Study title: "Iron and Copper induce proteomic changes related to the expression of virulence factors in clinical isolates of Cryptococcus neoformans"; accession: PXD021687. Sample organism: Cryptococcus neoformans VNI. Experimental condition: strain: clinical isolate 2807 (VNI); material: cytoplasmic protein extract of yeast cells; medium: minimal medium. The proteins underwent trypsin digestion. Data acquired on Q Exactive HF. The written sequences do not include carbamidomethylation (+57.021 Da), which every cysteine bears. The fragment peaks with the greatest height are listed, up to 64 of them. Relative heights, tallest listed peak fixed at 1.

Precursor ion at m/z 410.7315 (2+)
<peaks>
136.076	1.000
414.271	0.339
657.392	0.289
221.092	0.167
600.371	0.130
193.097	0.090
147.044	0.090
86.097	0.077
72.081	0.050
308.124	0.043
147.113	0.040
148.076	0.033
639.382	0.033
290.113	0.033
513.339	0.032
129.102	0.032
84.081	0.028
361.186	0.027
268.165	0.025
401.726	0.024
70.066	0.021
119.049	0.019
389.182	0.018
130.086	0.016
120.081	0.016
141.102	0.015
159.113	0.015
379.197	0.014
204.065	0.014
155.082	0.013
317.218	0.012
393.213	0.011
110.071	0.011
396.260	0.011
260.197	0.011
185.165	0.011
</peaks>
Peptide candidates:
1) YGSVPGLK (prob. 99%)
Precursor error: -0.7 ppm; Protein match: Pyruvate dehydrogenase E1 component subunit beta (CNAG_05059, J9VJC0); Protein positions: 202-209; Specificity: one end was not made by the enzyme; Order taken from the database: none
Interpreted peaks: imm P at 70.066 | imm V at 72.081 | imm K-NH3 at 84.081 | imm L/I at 86.097 | y1-H2O at 129.102 | y1-NH3 at 130.086 | imm Y at 136.076 | y1 at 147.113 | PG internal at 155.082 | a2 at 193.097 | b2 at 221.092 | y2 at 260.197 | PGL internal at 268.165 | b3-H2O at 290.113 | b3 at 308.124 | y3 at 317.218 | b4-H2O at 389.182 | y4-H2O at 396.260 | parent-H2O^2 at 401.726 | y4 at 414.271 | y5 at 513.339 | y6 at 600.371 | y7-H2O at 639.382 | y7 at 657.392